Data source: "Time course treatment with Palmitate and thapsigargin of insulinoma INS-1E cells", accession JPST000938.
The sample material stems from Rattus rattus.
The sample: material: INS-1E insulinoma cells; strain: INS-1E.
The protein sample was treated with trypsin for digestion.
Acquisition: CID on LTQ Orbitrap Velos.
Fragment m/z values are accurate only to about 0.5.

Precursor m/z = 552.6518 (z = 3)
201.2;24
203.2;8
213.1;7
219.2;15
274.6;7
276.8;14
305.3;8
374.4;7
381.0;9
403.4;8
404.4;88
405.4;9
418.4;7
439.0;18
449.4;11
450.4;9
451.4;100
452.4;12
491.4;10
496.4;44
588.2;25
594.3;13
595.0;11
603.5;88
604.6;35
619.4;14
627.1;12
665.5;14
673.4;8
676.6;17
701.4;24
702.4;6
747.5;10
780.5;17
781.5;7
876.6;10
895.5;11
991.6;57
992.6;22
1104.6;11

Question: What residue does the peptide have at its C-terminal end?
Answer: K = lysine.

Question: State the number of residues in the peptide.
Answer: Length: 9 residues.

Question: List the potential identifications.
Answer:
- [+304.2054]-VSQQEDITK[+304.2054] | very strong

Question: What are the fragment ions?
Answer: 451.4 [y1] | 276.8 [y2²⁺] | 665.5 [y3] | 780.5 [y4] | 627.1 [y8²⁺] | 404.4 [b1] | 491.4 [b2] | 619.4 [b3] | 747.5 [b4] | 374.4 [b4²⁺] | 876.6 [b5] | 439.0 [b5²⁺] | 991.6 [b6] | 496.4 [b6²⁺] | 1104.6 [b7] | 603.5 [b8²⁺] | 405.4 [b1 isotope] | 452.4 [y1 isotope] | 781.5 [y4 isotope] | 992.6 [b6 isotope]

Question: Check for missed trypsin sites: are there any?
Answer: No, none.

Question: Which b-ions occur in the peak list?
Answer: b1, b2, b3, b4, b5, b6, b7 and b8.

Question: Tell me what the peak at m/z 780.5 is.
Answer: m/z 780.5 = y4; the last 4 residues (DITK), charge 1+.

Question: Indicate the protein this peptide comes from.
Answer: Inositol monophosphatase 1 (Impa1, P97697, Rattus norvegicus), residues 148 to 156.